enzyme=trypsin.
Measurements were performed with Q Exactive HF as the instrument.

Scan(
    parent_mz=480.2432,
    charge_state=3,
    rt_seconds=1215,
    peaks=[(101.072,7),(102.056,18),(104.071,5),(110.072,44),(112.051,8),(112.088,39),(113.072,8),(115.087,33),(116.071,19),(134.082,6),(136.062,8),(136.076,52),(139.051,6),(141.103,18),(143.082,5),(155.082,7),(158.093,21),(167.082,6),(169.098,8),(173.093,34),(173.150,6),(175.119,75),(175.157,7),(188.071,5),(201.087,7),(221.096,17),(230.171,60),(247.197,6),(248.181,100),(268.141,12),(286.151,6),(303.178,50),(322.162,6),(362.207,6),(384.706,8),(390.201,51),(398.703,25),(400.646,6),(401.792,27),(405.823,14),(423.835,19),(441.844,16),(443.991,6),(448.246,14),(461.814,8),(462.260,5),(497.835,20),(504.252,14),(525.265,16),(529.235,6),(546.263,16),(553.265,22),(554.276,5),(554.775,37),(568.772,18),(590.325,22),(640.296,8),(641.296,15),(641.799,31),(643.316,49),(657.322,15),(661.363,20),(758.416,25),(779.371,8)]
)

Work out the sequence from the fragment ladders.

The precursor m/z of 480.2432 at charge 3+ translates to a neutral mass of 1437.708 Da.

y series | from C-terminus | start H2O + H+ (19.018):
y1 175.119: +156.101 = R
y2 303.178: +128.059 = Q
y4 546.263: +243.085 = a gap that fits D + Q, or E + N, or G + W (order open)
y5 643.316: +97.053 = P
From the last y ion up to MH+: 795.40 = a gap (residues unknown)

b series read N-terminus first; origin at a proton (1.007):
b1 390.201: +389.194 = C(+57.02) with the terminal +229.16
b2 553.265: +163.064 = Y
b3 640.296: +87.031 = S

Between the cleavages of b 640.296 and y 643.316, by the precursor mass: 156.11 = R

So far the sequence reads (tmt)-C(cam)YSRP[243.085 Da]QR, with masses in place of the unread parts.

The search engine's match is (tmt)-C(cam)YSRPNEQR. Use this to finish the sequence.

Gap 243.085 -> NE (243.086)
The peptide's calculated mass is 1437.699 Da.

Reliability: very strong
Identified fragments: 175.119 -> y(1), 303.178 -> y(2), 546.263 -> y(4), 643.316 -> y(5), 322.162 -> y(5)²⁺, 525.265 -> y(8)²⁺, 390.201 -> b(1), 553.265 -> b(2), 640.296 -> b(3), 398.703 -> b(4)²⁺, 504.252 -> b(6)²⁺, 568.772 -> b(7)²⁺, 158.093 -> y(1)-NH3, 286.151 -> y(2)-NH3, 529.235 -> y(4)-NH3, 779.371 -> b(4)-NH3, 362.207 -> a(1), 101.072 -> immonium Q, 102.056 -> immonium E, 112.088 -> immonium R-NH3, 136.076 -> immonium Y, 230.171 -> tag ion